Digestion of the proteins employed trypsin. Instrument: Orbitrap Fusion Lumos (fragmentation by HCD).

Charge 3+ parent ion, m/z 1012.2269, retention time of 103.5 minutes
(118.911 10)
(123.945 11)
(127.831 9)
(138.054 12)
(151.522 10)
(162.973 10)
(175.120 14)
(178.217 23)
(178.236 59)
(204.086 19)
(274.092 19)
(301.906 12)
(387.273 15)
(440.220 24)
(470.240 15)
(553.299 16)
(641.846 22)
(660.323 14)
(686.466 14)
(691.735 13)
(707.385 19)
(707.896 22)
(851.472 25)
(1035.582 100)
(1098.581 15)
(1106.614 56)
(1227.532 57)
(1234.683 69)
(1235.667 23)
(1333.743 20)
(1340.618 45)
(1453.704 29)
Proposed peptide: IALFGATGNTGLTTLAQAVQAGYEVTVLVR (prob. 60%)
Measured neutral mass: 3033.659 Da
Interpreted peaks: {"175.120": "y(1)", "387.273": "y(3)", "686.466": "y(6)", "1035.582": "y(9)", "1098.581": "b(12)-H2O", "1106.614": "y(10)", "1234.683": "y(11)", "1333.743": "y(12)"}